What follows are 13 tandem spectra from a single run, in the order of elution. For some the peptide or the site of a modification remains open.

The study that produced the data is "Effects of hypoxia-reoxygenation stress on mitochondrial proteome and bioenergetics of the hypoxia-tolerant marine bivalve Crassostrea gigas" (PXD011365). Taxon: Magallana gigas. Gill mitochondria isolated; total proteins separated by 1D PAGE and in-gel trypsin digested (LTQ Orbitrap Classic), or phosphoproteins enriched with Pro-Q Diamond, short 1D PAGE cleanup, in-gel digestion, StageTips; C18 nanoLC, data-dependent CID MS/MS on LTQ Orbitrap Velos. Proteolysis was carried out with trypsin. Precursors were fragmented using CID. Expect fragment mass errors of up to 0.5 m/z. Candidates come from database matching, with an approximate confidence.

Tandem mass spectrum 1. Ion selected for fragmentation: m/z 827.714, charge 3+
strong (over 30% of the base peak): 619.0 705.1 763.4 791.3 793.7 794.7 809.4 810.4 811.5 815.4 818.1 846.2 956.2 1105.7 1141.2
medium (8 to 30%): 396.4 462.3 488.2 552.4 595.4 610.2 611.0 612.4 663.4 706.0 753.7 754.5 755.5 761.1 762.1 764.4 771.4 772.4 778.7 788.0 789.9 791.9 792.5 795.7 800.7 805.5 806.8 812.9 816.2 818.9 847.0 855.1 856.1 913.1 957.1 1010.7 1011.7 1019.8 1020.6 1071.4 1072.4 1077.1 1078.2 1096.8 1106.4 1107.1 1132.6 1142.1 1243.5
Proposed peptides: {"TPAGNQSDQGN(deam)GDQTTDKSNTTIK isolated at M+2": "45%", "TPAGNQSDQ(deam)GNGDQTTDKSNTTIK isolated at M+2": "15%"}
Explained peaks (first sequence):
705.1  y13²⁺
1105.7  y21²⁺
956.2  b10 or y18²⁺
619.0  y11²⁺
791.3  y7
1141.2  y22²⁺
1071.4  b11
761.1  y22³⁺
1077.1  y20²⁺
855.1  y16²⁺
1243.5  b13
771.4  b8
1019.8  y19²⁺
1072.4  b11 M+1
663.4  y6
462.3  y4

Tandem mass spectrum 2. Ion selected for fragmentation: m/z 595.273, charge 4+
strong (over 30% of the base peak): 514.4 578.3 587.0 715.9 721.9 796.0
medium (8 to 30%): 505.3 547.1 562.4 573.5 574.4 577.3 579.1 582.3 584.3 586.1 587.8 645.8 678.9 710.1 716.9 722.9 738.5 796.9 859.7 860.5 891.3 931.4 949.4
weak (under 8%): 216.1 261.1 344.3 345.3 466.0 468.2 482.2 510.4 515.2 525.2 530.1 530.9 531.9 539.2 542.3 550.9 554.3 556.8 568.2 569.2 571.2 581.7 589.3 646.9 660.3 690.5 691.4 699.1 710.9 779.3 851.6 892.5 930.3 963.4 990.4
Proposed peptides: {"SQESDIQN(deam)GQQTEQREEDKK": "90%"}
Molecular formula: C93H152N30O43 | Theoretical neutral mass: 2377.0630 Da | Order taken from the database: S1-Q2, S4-D5, Q11-K20
Explained peaks:
721.9  y18³⁺
796.0  y13²⁺
678.9  y17³⁺
738.5  y12²⁺
710.1  y11²⁺
547.1  b5
645.8  y10²⁺
660.3  b6
216.1  b2
345.3  b3

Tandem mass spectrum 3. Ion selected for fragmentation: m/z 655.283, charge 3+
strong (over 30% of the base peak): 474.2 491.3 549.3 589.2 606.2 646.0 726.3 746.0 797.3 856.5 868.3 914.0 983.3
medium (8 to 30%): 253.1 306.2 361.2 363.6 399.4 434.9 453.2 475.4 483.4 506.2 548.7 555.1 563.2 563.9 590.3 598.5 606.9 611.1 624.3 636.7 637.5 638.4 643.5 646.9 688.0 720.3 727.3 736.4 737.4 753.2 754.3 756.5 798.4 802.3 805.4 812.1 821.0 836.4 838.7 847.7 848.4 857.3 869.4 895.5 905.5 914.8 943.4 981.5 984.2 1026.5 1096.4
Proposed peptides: {"HDAENGEN(deam)DIAAHDIGER": "75%", "HDAEN(deam)GENDIAAHDIGER": "15%"}
Explained peaks (first sequence):
491.3  y9²⁺
856.5  y16²⁺
983.3  b9
914.0  y17²⁺
868.3  y8 or b8
474.2  y4
726.3  y6
797.3  y7
746.0  b14²⁺
606.2  y11²⁺ or b6-H2O
589.2  y5
548.7  b10²⁺ or y10²⁺
984.2  b9 M+1
434.9  y8²⁺ or b8²⁺
753.2  b7
756.5  y14²⁺
895.5  b17²⁺
253.1  b2
363.6  y6²⁺
727.3  y6 M+1
399.4  y7²⁺
798.4  y7 M+1
821.0  y15²⁺
590.3  y5 M+1
1096.4  b10 or y10
453.2  b4
754.3  b7 M+1
802.3  b15²⁺
361.2  y3
981.5  y9
624.3  b6

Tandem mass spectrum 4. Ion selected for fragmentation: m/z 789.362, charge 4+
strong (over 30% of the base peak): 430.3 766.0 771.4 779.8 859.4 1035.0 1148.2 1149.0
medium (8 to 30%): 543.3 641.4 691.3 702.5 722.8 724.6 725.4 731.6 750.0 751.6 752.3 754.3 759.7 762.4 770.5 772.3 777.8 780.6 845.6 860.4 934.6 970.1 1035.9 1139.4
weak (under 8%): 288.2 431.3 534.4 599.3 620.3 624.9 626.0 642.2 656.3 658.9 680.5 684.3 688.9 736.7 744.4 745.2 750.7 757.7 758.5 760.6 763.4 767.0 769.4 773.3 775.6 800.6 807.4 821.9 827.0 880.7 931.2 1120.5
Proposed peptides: {"SEETPKPDETTADTPKPDEPEPAAQEESK isolated at M+1": "99%"}
Molecular formula: C131H205N33O57 | Theoretical neutral mass: 3152.4157 Da | Order taken from the database: S1-P7, D8-T11, D13-P15, K16-E19, Q25-K29
Explained peaks:
1148.2  b21²⁺
1035.0  b19²⁺
859.4  y8
430.3  y8²⁺
766.0  b21³⁺
860.4  y8 M+1
543.3  y10²⁺
762.4  y7
722.8  b20³⁺
777.8  y14²⁺
970.1  y18²⁺
845.6  b24³⁺
752.3  b7-NH3 or b14²⁺
691.3  y6
934.6  y17²⁺
744.4  y7-H2O
620.3  y5
763.4  y7 M+1
769.4  b7
800.6  b15²⁺

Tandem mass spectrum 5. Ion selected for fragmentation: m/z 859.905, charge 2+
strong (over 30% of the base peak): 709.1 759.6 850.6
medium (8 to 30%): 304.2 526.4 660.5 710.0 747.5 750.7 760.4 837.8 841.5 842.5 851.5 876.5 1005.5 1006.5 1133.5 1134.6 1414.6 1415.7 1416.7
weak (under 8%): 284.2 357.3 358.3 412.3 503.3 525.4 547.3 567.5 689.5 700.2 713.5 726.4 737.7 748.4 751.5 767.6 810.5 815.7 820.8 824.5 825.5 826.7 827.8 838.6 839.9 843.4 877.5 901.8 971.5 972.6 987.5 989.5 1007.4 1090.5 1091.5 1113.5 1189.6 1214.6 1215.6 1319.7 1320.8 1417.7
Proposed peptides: {"AETPWKEESIQDER isolated at M+1": "99%"}
Molecular formula: C73H112N20O28 | Theoretical neutral mass: 1716.7955 Da | Organism: Magallana gigas | Order taken from the database: A1-E2, S9-I10, Q11-D12, E13-R14
Explained peaks:
759.6  y12²⁺
709.1  y11²⁺
850.6  prec-H2O²⁺
1005.5  y8
1414.6  b12
304.2  y2
842.5  b7
1133.5  y9
750.7  y12-H2O²⁺
876.5  y7
1006.5  y8 M+1
747.5  y6
1415.7  b12 M+1
1416.7  y11
660.5  y5 or y10²⁺
1134.6  y9 M+1
824.5  b7-H2O
877.5  y7 M+1
843.4  b7 M+1
1417.7  y11 M+1
971.5  b8
547.3  y4
503.3  y8²⁺
748.4  y6 M+1
1319.7  y10
284.2  b3-H2O
713.5  b6
1320.8  y10 M+1
987.5  y8-H2O

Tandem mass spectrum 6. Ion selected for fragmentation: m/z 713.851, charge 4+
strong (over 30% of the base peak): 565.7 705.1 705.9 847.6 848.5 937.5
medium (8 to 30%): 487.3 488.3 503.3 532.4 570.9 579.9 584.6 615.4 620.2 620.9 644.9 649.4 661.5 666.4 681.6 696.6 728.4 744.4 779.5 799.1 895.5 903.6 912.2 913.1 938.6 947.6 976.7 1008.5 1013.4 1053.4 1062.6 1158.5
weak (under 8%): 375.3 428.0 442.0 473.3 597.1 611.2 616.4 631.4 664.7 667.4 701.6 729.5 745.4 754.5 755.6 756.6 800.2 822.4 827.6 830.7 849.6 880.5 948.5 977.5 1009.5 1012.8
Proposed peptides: {"EEERKEVEEPSTSEYAMVIKPSQR isolated at M+1": "99%"}
Molecular formula: C120H195N33O45S | Theoretical neutral mass: 2850.3706 Da | Order taken from the database: E1-V7, S11-T12, Y15-A16, P21-R24
Explained peaks:
847.6  y15²⁺
705.1  y12²⁺
565.7  y15³⁺
487.3  y4
947.6  b16²⁺
799.1  y14²⁺
912.2  y16²⁺ or b15²⁺
728.4  y6
579.9  b9²⁺
1053.4  b18-H2O²⁺
1013.4  b17²⁺
615.4  y5
1062.6  b18²⁺
976.7  y17²⁺
661.5  y11²⁺
488.3  y4 M+1
1158.5  b9
827.6  y7
830.7  b14²⁺
729.5  y6 M+1

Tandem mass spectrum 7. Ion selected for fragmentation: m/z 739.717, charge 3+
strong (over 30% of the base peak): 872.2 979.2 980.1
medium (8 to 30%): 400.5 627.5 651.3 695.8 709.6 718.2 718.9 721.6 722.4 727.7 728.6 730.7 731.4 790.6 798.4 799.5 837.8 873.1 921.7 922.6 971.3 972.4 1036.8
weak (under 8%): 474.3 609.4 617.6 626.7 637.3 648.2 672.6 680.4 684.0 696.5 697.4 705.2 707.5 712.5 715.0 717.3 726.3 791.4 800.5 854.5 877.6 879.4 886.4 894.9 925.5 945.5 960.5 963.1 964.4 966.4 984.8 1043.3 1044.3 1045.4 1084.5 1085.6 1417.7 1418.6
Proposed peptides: {"MKDVYVNNPALGDPNALEKK isolated at M+1": "98%"}
Molecular formula: C97H158N26O31S | Theoretical neutral mass: 2215.1307 Da | Order taken from the database: V6-N7, P9-A10, L11-D13, P14-K20
Explained peaks:
979.2  y18²⁺
872.2  y16²⁺
971.3  y9 or b18²⁺
799.5  y7
921.7  y17²⁺
790.6  y15²⁺
400.5  y7²⁺
695.8  y19³⁺
709.6  b13²⁺
1084.5  y10
1043.3  y19²⁺
1417.7  b13
474.3  b4
800.5  y7 M+1
1418.6  b13 M+1
964.4  b8
637.3  b5
1085.6  y10 M+1
684.0  y13²⁺

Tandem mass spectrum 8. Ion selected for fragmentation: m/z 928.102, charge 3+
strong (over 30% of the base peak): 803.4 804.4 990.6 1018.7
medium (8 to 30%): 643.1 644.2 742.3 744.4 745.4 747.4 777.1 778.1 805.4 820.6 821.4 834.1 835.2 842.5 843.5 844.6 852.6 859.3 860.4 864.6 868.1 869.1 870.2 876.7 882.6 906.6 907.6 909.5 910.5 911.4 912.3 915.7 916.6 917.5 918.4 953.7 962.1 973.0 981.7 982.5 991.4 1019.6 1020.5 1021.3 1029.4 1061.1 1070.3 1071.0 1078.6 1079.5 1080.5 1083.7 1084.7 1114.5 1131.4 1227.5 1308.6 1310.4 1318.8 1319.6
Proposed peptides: {"AYHEQLSVGEITNSC(pam)FEPANQM(ox)VK": "30%", "AYHEQLTVADITNSC(cam)FEPANQM(ox)VK": "10%"}
Explained peaks (first sequence):
803.4  y7
990.6  b17²⁺
804.4  y7 M+1
1318.8  b23²⁺
1079.5  y9
852.6  b15²⁺
742.3  b6
835.2  y14²⁺
1114.5  b10
1080.5  y9 M+1
1131.4  b20²⁺
1227.5  b11

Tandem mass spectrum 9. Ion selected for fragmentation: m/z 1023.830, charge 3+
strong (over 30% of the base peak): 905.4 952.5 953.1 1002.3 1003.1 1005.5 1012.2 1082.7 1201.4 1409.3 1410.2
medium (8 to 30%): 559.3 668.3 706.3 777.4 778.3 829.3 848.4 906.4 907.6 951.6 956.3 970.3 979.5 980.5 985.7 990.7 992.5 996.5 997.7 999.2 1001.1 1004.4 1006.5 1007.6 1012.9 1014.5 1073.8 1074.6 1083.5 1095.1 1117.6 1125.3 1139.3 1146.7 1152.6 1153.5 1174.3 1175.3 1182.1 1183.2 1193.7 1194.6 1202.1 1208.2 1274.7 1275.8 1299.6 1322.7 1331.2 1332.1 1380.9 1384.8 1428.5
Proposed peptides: {"NHGVIM(ox)PDANKENC(cam)LNQLVGAAFGAAGQR isolated at M+1": "98%"}
Molecular formula: C128H206N42O42S2 | Theoretical neutral mass: 3067.4716 Da | Order taken from the database: N1-H2, A9-N10, N13-Q17, G24-R29
Explained peaks:
905.4  y10
1082.7  b19²⁺
1201.4  y23²⁺
1409.3  y27²⁺
1002.3  y19²⁺
1004.4  y11
906.4  y10 M+1
706.3  y7
1331.2  y25²⁺
668.3  b6
777.4  y8
1274.7  y24²⁺
1095.1  y21²⁺
1152.6  y22²⁺
848.4  y9
1182.1  b22²⁺
1193.7  b11
1117.6  y12
1380.9  y26²⁺
1322.7  b12
1146.7  b21²⁺
1194.6  b11 M+1
559.3  y6

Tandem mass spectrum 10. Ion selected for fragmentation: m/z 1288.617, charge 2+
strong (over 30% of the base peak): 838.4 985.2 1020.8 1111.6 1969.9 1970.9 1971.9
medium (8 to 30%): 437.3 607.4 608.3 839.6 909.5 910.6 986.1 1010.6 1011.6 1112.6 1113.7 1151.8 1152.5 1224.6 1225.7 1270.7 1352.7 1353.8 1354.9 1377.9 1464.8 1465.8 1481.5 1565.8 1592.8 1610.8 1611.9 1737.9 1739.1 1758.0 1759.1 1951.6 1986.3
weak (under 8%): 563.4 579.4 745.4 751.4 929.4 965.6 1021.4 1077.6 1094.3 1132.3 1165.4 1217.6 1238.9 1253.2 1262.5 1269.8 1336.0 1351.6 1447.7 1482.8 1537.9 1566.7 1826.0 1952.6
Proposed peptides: {"LC(cam)YVAPNFEQEITTASSTSSLEK isolated at M+1": "80%", "LC(cam)YVAPN(deam)FEQEITTASSTSSLEK": "15%"}
Organism: Magallana gigas
Explained peaks (first sequence):
1111.6  y11
1020.8  y19²⁺
985.2  y18²⁺
838.4  y8
1112.6  y11 M+1
1224.6  y12
1464.8  b12
1610.8  y15
1010.6  y10
909.5  y9
1353.8  y13
1225.7  y12 M+1
1151.8  y21²⁺
1611.9  y15 M+1
1465.8  b12 M+1
1737.9  b15
1354.9  y13 M+1
1011.6  y10 M+1
1565.8  b13
1739.1  b15 M+1
437.3  b3
607.4  b5
910.6  y9 M+1
1592.8  y15-H2O
1758.0  y16
1447.7  b12-NH3
751.4  y7
563.4  y5
1566.7  b13 M+1
965.6  b8
1077.6  b9-NH3
1351.6  b11
579.4  a5

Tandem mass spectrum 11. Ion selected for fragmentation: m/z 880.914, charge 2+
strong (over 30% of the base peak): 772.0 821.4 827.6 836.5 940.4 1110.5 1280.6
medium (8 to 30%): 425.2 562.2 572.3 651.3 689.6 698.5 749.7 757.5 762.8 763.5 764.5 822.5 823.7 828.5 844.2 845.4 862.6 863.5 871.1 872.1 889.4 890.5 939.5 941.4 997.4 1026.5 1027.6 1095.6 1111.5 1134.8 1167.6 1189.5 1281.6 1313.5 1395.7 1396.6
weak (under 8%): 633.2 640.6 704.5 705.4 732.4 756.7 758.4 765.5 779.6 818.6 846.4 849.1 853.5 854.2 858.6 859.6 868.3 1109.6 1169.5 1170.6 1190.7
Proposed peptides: {"N(deam)FNAGGHQLGLGLDFEA": "75%", "NFN(deam)AGGHQLGLGLDFEA": "20%"}
Explained peaks (first sequence):
836.5  b16²⁺
1110.5  b11
940.4  b9
827.6  b16-H2O²⁺ or b8
772.0  b15²⁺
821.4  y8
1280.6  b13
1111.5  b11 M+1
698.5  b14²⁺
872.1  prec-H2O²⁺
562.2  b6
651.3  y6
1395.7  b14
997.4  b10
1281.6  b13 M+1
941.4  b9 M+1
1313.5  y13
1167.6  b12
1396.6  b14 M+1
633.2  y6-H2O

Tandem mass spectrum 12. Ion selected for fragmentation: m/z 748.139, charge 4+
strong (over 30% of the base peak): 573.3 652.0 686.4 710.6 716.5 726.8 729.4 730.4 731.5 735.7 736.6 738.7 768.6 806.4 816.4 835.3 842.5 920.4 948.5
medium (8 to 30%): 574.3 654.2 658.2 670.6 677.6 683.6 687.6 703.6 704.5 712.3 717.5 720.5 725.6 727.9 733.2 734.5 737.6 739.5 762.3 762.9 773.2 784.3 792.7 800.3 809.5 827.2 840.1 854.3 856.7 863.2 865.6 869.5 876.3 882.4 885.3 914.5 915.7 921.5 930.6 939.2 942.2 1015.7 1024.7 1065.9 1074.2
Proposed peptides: {"LSTGAIEEAIM(ox)TSEDIAEVAVVGIPDTLK isolated at M+1": "60%"}
Explained peaks:
573.3  y5
686.4  y6
842.5  y8
835.3  y16²⁺
1024.7  b20²⁺
574.3  y5 M+1
687.6  y6 M+1
1074.2  b21²⁺

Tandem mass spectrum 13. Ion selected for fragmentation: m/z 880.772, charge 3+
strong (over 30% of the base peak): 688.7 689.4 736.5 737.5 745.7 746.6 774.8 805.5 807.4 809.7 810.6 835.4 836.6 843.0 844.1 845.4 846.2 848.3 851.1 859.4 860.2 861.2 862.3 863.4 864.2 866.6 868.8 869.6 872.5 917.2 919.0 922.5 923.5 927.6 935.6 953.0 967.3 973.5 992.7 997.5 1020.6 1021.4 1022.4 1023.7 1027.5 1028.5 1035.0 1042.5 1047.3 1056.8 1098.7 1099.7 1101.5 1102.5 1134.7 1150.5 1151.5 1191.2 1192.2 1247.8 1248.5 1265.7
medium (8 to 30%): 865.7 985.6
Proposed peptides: {"DAAVEATDKAEFQ(deam)IEVDAYEAILK": "65%", "DAAVEATDKAEFQIEVDAYEAILK isolated at M+1": "10%"}
Explained peaks (first sequence):
860.2  b16²⁺
810.6  b15²⁺
689.4  b13²⁺
922.5  y8
1247.8  b23²⁺
1134.7  b21²⁺
1021.4  y9
1150.5  y10
1191.2  b22²⁺
736.5  y6
953.0  b18²⁺
1022.4  y9 M+1
1042.5  y18²⁺
737.5  y6 M+1
1101.5  b11
807.4  y7